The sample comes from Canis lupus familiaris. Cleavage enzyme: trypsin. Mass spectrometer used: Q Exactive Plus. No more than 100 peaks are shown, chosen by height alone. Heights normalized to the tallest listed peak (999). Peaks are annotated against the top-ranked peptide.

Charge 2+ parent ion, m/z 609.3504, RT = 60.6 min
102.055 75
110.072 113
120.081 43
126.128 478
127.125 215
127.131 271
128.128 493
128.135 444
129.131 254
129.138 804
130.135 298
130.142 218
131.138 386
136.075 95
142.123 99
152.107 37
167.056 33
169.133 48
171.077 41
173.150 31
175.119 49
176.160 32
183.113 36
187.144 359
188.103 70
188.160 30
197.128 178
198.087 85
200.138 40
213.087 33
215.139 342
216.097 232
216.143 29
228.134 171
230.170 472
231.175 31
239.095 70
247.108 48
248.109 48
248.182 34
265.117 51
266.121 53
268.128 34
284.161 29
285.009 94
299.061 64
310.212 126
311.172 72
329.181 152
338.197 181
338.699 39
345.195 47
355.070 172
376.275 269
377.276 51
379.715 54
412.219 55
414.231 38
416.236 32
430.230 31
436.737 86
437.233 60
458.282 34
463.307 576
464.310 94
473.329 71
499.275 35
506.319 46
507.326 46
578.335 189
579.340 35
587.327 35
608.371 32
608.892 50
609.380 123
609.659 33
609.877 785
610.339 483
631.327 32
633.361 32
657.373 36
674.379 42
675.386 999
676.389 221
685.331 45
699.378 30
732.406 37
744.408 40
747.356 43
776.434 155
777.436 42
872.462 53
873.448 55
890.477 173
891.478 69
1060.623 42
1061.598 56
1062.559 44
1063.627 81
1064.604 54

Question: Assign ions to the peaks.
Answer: 675.386 -> y4, 129.138 -> reporter ion, 463.307 -> y2, 128.128 -> reporter ion, 126.128 -> reporter ion, 230.170 -> tag ion, 128.135 -> reporter ion, 131.138 -> reporter ion, 187.144 -> a2, 215.139 -> b2, 130.135 -> reporter ion, 127.131 -> reporter ion, 376.275 -> y1, 129.131 -> reporter ion, 216.097 -> NT internal, 676.389 -> y4 M+1, 130.142 -> reporter ion, 127.125 -> reporter ion, 578.335 -> y3, 338.197 -> y4 2+, 197.128 -> b2-H2O, 890.477 -> y6, 228.134 -> IN internal, 776.434 -> y5, 329.181 -> TIN internal, 310.212 -> b3-H2O, 464.310 -> y2 M+1, 436.737 -> y6-H2O 2+, 198.087 -> NT-H2O internal, 311.172 -> TIN-H2O internal, 188.103 -> NT-CO internal, 891.478 -> y6 M+1, 437.233 -> y6-NH3 2+, 873.448 -> y6-NH3, 379.715 -> y5-H2O 2+, 872.462 -> y6-H2O, 377.276 -> y1 M+1, 777.436 -> y5 M+1, 200.138 -> IN-CO internal, 338.699 -> y4 2+ M+1, 657.373 -> y4-H2O, 579.340 -> y3 M+1, 213.087 -> PD internal, 430.230 -> TINT internal, 231.175 -> tag ion M+1, 216.143 -> b2 M+1

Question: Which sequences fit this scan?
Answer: LTINTPDSK(tmt) - secure

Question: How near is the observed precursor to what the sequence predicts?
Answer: The theoretical m/z is 609.3506, which gives an error of -0.3 ppm.

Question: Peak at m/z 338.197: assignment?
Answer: m/z 338.197 is labelled y4 2+, which refers to the last 4 residues (PDSK), charge 2+.

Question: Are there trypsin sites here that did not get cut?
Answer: Count: 0.

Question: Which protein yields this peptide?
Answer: Complement C3 (C3, A0A8C0NYP3), residues 457 to 465.